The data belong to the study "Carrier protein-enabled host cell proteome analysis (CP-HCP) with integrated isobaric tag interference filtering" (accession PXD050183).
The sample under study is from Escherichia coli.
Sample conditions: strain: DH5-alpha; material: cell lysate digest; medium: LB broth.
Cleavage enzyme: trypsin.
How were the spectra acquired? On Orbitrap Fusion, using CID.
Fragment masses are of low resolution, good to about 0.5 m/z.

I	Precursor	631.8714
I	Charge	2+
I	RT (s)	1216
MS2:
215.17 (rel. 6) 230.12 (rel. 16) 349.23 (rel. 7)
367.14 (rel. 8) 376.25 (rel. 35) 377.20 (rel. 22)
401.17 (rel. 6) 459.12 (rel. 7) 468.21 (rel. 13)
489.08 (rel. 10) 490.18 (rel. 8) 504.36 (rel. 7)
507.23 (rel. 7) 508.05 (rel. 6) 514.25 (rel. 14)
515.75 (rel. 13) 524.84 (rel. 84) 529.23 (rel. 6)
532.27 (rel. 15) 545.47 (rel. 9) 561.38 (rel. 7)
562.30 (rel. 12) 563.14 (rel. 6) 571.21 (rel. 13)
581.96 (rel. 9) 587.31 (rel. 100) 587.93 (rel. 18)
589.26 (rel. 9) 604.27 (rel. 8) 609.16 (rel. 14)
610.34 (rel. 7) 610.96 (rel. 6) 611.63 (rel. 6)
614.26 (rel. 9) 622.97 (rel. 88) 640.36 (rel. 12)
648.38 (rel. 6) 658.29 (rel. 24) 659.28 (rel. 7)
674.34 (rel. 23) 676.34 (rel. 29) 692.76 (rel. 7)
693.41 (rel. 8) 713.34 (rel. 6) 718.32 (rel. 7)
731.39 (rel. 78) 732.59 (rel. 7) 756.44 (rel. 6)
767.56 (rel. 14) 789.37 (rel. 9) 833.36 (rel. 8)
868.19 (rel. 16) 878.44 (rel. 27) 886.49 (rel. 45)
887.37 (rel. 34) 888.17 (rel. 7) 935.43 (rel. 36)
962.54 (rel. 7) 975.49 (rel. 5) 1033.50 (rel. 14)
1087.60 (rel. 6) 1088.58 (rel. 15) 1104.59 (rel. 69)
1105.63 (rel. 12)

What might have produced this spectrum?
TIIGFGSPNK[TMT6plex] [99%]

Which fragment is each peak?
587.31 y3 | 622.97 precursor-H2O++ | 524.84 y8++ | 731.39 y5 | 935.43 y7 | 376.25 y1 | 676.34 b7 | 878.44 y6 | 658.29 b7-H2O | 674.34 y4 | 532.27 b5 | 514.25 b5-H2O | 468.21 y7++ | 515.75 y8-H2O++ | 571.21 b6-H2O | 589.26 b6 | 367.14 b4-H2O | 659.28 b7-H2O isotope | 561.38 a6 | 732.59 y5 isotope | 504.36 a5 | 215.17 b2 | 648.38 a7 | 713.34 y5-H2O

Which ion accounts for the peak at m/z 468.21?
Ion y7++ is the peak at m/z 468.21: the last 7 residues (GFGSPNK), charge 2+.

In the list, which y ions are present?
y1, y3, y4, y5, y6, y7 and y8.

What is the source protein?
Transketolase 1 (tktA, P27302), residues 245 to 254.

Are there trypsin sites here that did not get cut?
Zero missed sites.